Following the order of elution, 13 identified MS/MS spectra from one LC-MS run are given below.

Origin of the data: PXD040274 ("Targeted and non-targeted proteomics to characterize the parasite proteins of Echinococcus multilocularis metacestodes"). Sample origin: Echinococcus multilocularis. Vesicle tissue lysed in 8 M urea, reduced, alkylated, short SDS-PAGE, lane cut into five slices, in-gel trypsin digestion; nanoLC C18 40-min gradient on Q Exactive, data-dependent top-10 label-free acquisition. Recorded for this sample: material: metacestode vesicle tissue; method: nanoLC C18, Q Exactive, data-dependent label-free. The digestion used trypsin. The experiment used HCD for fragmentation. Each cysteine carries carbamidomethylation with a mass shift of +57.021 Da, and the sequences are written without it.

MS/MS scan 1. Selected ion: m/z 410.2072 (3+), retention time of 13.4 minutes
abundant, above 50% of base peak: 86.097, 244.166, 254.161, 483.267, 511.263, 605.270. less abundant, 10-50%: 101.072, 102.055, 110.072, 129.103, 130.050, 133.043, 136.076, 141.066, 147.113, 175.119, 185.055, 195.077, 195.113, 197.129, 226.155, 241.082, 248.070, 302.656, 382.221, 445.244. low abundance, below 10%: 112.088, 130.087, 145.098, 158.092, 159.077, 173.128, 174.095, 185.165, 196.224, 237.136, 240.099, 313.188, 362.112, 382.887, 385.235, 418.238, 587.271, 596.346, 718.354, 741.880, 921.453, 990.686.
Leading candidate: RPQEICSNPK
Confidence: near certain, 99%
Alternative assignments: nothing close
Ion assignments:
imm. L/I: 86.10
imm. Q: 101.07
imm. E: 102.06
imm. R-17: 112.09
y1-18: 129.10
y1-17: 130.09
imm. C(cam): 133.04
y1: 147.11
y2-18: 226.16
b2-17: 237.14
y2: 244.17
int CS: 248.07
b2: 254.16
int CSN: 362.11
b3: 382.22
y4: 445.24
a4: 483.27
b4: 511.26
y5: 605.27
y6: 718.35

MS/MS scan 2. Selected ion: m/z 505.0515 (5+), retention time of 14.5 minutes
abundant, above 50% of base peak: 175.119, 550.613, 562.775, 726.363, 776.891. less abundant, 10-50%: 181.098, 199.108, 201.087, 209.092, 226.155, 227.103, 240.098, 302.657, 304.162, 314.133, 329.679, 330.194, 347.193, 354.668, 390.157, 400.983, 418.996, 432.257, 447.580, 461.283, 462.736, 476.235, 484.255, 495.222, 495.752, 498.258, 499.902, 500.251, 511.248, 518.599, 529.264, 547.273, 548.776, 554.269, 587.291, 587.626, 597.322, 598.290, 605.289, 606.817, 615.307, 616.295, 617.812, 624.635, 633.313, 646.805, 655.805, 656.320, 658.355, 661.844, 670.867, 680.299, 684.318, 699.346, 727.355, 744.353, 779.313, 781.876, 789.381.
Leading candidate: KPESSSQQPTEEHRLEPEKER
Confidence: near certain, 99%
Alternative assignments: nothing close
Ion assignments:
y1: 175.12
int PT-18: 181.10
int PT: 199.11
int PE-18: 209.09
b2: 226.16
int PE: 227.10
y2: 304.16
int PES: 314.13
y5(2+): 329.68
y3: 432.26
b9-18(2+): 476.24
b5-18: 511.25
b5: 529.26
y13(3+): 550.61
y9(2+): 597.32
b6: 616.30
y5: 658.36
y10(2+): 661.84
y11(2+): 726.36
b7: 744.35
y12(2+): 776.89

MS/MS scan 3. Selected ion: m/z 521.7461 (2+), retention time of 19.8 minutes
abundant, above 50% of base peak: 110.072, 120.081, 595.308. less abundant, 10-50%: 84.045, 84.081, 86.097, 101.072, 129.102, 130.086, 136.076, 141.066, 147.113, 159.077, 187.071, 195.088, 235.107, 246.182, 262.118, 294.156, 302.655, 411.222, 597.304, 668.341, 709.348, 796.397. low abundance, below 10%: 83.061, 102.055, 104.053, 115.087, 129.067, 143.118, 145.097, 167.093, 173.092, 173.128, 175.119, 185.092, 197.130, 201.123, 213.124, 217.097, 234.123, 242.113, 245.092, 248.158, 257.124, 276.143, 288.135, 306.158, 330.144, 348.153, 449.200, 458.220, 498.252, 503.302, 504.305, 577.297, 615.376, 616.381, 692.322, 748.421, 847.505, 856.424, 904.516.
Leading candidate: ADFNPSYTK
Confidence: near certain, 99%
Alternative assignments: nothing close
Ion assignments:
imm. K-17: 84.08
imm. F: 120.08
y1-18: 129.10
y1-17: 130.09
imm. Y: 136.08
y1: 147.11
a2: 159.08
b2: 187.07
y2: 248.16
int PSY-18: 330.14
int PSY: 348.15
y3: 411.22
int PSYT: 449.20
y4: 498.25
y5-18: 577.30
y5: 595.31
y6-17: 692.32
y6: 709.35
y7: 856.42

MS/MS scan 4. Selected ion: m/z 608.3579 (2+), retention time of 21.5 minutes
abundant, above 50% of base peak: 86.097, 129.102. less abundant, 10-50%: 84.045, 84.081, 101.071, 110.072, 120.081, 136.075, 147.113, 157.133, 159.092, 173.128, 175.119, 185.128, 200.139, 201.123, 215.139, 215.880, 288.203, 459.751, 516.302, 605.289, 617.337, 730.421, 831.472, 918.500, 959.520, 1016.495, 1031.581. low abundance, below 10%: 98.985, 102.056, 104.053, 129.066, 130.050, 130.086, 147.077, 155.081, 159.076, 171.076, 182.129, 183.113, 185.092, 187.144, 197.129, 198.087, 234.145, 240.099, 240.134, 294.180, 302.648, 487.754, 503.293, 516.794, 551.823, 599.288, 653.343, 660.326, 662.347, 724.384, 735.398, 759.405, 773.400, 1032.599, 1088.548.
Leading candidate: ALISTINEAKR
Confidence: near certain, 99%
Alternative assignments: nothing close
Ion assignments:
imm. E-18: 84.05
imm. K-17: 84.08
imm. L/I: 86.10
imm. E: 102.06
a2: 157.13
y1: 175.12
b2: 185.13
y8(2+): 459.75
y4: 503.29
y9(2+): 516.30
y5: 617.34
y6: 730.42
y7: 831.47
y8: 918.50
y9: 1031.58

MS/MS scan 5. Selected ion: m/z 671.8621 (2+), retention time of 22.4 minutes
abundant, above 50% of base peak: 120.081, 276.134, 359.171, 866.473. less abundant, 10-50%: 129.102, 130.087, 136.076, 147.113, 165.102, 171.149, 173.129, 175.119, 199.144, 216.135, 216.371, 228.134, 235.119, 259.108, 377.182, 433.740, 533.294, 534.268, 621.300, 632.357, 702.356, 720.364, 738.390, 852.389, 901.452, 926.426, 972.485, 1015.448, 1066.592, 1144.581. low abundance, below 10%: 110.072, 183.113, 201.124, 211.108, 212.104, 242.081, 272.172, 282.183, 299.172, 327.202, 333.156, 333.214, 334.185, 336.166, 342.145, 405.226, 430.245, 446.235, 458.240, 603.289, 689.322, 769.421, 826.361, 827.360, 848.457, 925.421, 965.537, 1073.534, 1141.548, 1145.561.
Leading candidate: FQTVPHVAESVK via the M+1 peak
Confidence: very likely, 90%
Alternative assignments: nothing close
Ion assignments:
imm. H: 110.07
imm. F: 120.08
y1-18: 129.10
y1-17: 130.09
y1: 147.11
int TV-28: 173.13
int TV-18: 183.11
int TV: 201.12
int PH: 235.12
b2-17: 259.11
b2: 276.13
y3: 333.21
int VPH: 334.19
b3-18: 359.17
b3: 377.18
int PHVA: 405.23
y8(2+): 433.74
b4-18: 458.24
y5: 533.29
int PHVAE: 534.27
int PHVAES: 621.30
y6: 632.36
y7: 769.42
y8-18: 848.46
y8: 866.47
y9: 965.54
y10: 1066.59

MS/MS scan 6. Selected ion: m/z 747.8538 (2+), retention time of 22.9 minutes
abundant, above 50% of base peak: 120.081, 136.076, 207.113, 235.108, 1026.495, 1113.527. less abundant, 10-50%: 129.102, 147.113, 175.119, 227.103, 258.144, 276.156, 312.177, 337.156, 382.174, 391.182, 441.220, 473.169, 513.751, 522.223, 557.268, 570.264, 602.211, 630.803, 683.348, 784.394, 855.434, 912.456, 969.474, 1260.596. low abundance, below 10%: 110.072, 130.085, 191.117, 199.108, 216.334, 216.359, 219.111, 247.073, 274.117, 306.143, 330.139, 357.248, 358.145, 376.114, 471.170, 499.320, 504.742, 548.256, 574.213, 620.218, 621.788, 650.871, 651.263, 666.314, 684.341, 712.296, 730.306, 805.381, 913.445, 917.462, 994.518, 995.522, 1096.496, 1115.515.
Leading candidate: YAFSGGGATIEEHR
Confidence: near certain, 99%
Alternative assignments: nothing close
Ion assignments:
imm. H: 110.07
imm. F: 120.08
imm. Y: 136.08
y1: 175.12
int AF-28: 191.12
a2: 207.11
int AF: 219.11
b2: 235.11
int AFS: 306.14
y2: 312.18
b3: 382.17
y3: 441.22
y10-18(2+): 504.74
y10(2+): 513.75
y11-18(2+): 548.26
y11(2+): 557.27
y4: 570.26
y12(2+): 630.80
y13(2+): 666.31
y5: 683.35
y6: 784.39
y7: 855.43
y8: 912.46
y9: 969.47
y10: 1026.50
y11-17: 1096.50
y11: 1113.53
y12: 1260.60

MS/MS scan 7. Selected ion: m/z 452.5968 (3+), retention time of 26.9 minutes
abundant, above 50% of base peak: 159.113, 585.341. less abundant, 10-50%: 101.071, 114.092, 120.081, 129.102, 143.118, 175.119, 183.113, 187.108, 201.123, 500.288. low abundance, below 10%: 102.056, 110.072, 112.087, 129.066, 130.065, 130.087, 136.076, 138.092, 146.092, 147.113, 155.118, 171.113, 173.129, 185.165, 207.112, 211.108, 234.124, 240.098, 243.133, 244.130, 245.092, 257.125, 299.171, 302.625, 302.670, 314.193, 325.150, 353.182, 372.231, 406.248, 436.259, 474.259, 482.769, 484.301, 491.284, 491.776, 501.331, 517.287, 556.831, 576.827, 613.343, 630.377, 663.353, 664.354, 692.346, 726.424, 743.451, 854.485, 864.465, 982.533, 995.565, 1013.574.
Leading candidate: SVGIQQLEAVRR
Confidence: near certain, 99%
Alternative assignments: nothing close
Ion assignments:
imm. Q: 101.07
imm. E: 102.06
imm. R-17: 112.09
int GI-28: 143.12
a2: 159.11
int GI: 171.11
y1: 175.12
b2: 187.11
int LE: 243.13
b3: 244.13
int QQ: 257.13
int GIQ: 299.17
y2-17: 314.19
y6(2+): 372.23
y7(2+): 436.26
y4-17: 484.30
y8-18(2+): 491.28
y8-17(2+): 491.78
y8(2+): 500.29
y4: 501.33
y9(2+): 556.83
y10-17(2+): 576.83
y10(2+): 585.34
y6: 743.45
y7-17: 854.49

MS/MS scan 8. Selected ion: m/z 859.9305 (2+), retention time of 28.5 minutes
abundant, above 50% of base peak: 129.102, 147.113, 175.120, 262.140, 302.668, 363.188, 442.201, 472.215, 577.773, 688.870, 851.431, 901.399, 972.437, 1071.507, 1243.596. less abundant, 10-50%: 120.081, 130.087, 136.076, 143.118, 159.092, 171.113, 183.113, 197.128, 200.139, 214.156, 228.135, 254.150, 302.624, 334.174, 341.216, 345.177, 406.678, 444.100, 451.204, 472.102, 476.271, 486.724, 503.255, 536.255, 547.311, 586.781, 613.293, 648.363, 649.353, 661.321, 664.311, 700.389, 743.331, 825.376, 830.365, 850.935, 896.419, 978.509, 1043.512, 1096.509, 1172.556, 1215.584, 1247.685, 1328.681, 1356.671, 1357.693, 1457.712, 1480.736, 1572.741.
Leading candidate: RAEDEAASAAVTALTDK
Confidence: near certain, 99%
Alternative assignments: nothing close
Ion assignments:
y1-18: 129.10
y1-17: 130.09
int AV-28: 143.12
y1: 147.11
int AV: 171.11
y2: 262.14
y3-18: 345.18
y3: 363.19
b8-18(2+): 406.68
b9-18(2+): 442.20
b9(2+): 451.20
b4: 472.22
y4: 476.27
b10(2+): 486.72
b11(2+): 536.26
y5: 547.31
b12-18(2+): 577.77
b12(2+): 586.78
b13-18(2+): 613.29
y6: 648.36
b7: 743.33
b8: 830.37
prec-18(2+): 850.94
prec-18(2+) 13C: 851.43
b9: 901.40
b10: 972.44
a11: 1043.51
b11: 1071.51
b12: 1172.56
b13: 1243.60
a14: 1328.68
b14: 1356.67
b15: 1457.71
b16: 1572.74

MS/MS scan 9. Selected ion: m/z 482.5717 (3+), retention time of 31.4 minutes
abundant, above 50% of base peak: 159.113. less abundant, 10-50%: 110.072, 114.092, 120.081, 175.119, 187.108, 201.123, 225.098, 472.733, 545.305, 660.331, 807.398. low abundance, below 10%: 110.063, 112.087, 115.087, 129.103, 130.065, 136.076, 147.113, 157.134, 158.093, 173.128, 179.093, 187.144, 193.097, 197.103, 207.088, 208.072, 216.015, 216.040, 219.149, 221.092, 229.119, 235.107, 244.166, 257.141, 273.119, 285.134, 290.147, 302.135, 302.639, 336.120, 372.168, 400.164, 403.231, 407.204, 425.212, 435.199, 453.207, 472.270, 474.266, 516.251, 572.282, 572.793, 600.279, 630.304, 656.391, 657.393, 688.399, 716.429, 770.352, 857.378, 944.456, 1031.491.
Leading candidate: SVDLSHFDAAIDR
Confidence: near certain, 99%
Alternative assignments: nothing close
Ion assignments:
imm. H: 110.07
imm. R-17: 112.09
imm. F: 120.08
y1-17: 158.09
a2: 159.11
int LS-28: 173.13
y1: 175.12
b2: 187.11
int SH-28: 197.10
int LS: 201.12
int SH-18: 207.09
int SH: 225.10
int DL: 229.12
int HF-28: 257.14
y2-17: 273.12
int HF: 285.13
y2: 290.15
b3: 302.14
int SHF: 372.17
int HFD: 400.16
y3: 403.23
int DLSH: 453.21
y8(2+): 472.73
y4: 474.27
y9(2+): 516.25
y5: 545.31
y10(2+): 572.79
y11(2+): 630.30
y6: 660.33
y7: 807.40
y8: 944.46
y9: 1031.49

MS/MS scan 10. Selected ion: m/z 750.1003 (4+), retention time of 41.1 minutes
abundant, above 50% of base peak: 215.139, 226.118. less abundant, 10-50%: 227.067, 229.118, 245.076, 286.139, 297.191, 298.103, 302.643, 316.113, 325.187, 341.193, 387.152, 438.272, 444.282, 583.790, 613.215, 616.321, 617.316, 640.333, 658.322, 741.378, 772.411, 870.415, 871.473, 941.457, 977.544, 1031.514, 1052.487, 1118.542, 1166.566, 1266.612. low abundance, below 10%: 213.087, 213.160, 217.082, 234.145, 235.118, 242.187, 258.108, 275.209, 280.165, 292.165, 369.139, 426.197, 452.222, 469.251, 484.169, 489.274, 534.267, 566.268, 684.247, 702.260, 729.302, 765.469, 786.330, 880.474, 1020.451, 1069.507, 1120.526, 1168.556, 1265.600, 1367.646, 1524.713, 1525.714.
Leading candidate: TIEDAADEAIKWMENNPQAETSDYKK
Confidence: very likely, 90%
Alternative assignments: nothing close
Ion assignments:
b2: 215.14
int DAA: 258.11
y2: 275.21
int EDA-18: 298.10
int EDA: 316.11
int EDAA: 387.15
int PQAE: 426.20
y3: 438.27
y10(2+): 583.79
y5: 640.33
y6: 741.38
y7: 870.42
y8: 941.46
b18-17(2+): 1020.45
y9-17: 1052.49
y9: 1069.51
y10: 1166.57
Likely co-fragmented peptide: GPAVGIDLGTTFSCVGVFQHGK [z=3] - b3 226.12, b4 325.19, y3 341.19, y4 469.25, y5 616.32, y7 772.41, y8 871.47, y9 1031.51, y10 1118.54

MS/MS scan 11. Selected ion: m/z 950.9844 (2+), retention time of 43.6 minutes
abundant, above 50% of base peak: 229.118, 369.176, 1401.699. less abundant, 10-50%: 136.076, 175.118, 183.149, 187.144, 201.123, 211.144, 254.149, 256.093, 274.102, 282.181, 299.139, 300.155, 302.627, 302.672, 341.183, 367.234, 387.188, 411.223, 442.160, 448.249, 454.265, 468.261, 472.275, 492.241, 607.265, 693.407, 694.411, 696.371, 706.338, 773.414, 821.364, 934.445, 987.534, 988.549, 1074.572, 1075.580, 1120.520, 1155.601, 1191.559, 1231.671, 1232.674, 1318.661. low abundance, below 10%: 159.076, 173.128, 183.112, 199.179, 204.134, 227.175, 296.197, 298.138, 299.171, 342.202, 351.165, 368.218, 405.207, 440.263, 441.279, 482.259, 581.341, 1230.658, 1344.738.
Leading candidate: LDASIPIAWIDVDSSGNK
Confidence: near certain, 99%
Alternative assignments: nothing close
Ion assignments:
int AS: 159.08
int IP-28: 183.15
a2: 201.12
int IP: 211.14
b2: 229.12
int DAS-18: 256.09
int DAS: 274.10
int PIA: 282.18
b3: 300.16
b4-18: 369.18
b4: 387.19
y4: 405.21
int PIAW: 468.26
b5-18: 482.26
y5: 492.24
int PIAWI: 581.34
y6: 607.27
int PIAWID: 696.37
y7: 706.34
y8: 821.36
y9: 934.45
y10: 1120.52
y11: 1191.56
y13: 1401.70
Likely co-fragmented peptide: GIAGLGIYPAVDPLDSVSR [z=2] - y1 175.12, b4 299.17, y4 448.25, y7 773.41, y11 1155.60, y12 1318.66

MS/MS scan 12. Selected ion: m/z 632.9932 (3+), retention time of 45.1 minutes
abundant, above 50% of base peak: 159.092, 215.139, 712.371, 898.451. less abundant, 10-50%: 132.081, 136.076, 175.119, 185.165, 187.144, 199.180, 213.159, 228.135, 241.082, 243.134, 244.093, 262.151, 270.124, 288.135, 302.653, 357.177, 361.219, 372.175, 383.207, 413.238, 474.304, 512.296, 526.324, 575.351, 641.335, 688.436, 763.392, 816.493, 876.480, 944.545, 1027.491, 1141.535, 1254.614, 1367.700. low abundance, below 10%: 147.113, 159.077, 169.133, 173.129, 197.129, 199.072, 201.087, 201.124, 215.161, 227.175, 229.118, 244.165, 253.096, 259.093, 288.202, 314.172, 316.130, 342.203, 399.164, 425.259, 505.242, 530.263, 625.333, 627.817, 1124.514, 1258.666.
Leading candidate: IEWTILNEWAESHLR
Confidence: near certain, 99%
Alternative assignments: nothing close
Ion assignments:
imm. W: 159.09
y1: 175.12
int IL-28: 199.18
int AE: 201.09
a2: 215.14
int IL: 227.18
int LN: 228.14
b2: 243.13
int NE: 244.09
int WT-18: 270.12
int WT: 288.14
y2: 288.20
int EW: 316.13
int LNE: 357.18
y3: 425.26
y8-18(2+): 505.24
y4: 512.30
b4: 530.26
b5-18: 625.33
y10(2+): 627.82
y5: 641.34
y6: 712.37
y7: 898.45
y8: 1027.49
y9-17: 1124.51
y9: 1141.54
y10: 1254.61
y11: 1367.70
Likely co-fragmented peptide: IVEALIDQAQQLTLVSR [z=3] - b2 213.16, y2 262.15, b3 342.20, y3 361.22, b4 413.24, y4 474.30, b5 526.32, y5 575.35, y6 688.44, y7 816.49, y8 944.55, y11 1258.67

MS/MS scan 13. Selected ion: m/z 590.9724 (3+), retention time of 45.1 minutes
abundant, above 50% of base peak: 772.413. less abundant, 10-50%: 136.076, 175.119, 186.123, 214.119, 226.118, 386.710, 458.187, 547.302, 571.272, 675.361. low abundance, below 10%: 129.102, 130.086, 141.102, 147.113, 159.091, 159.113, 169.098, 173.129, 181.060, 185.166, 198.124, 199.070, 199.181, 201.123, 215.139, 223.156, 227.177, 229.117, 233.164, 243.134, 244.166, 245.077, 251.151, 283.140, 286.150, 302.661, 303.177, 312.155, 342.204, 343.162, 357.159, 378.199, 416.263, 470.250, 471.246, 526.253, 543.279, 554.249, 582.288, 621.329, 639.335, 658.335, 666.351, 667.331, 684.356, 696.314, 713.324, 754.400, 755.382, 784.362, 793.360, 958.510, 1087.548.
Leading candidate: NVEDLLESVPQMIQR
Confidence: near certain, 99%
Alternative assignments: nothing close
Ion assignments:
y1: 175.12
a2: 186.12
int PQ-28: 198.12
int LL-28: 199.18
int VE-28: 201.12
b2: 214.12
int LE-28: 215.14
int PQ: 226.12
int LL: 227.18
int VE: 229.12
int LE: 243.13
int ED: 245.08
y2-17: 286.15
y2: 303.18
int DLL: 342.20
b3: 343.16
int PQM: 357.16
y6-17(2+): 378.20
y6(2+): 386.71
y3: 416.26
b4: 458.19
y8-17(2+): 471.25
a5: 543.28
y4: 547.30
b5-17: 554.25
b5: 571.27
y5-17: 658.34
b6-18: 666.35
b6-17: 667.33
y5: 675.36
b6: 684.36
y6-17: 755.38
y6: 772.41
y8: 958.51
y9: 1087.55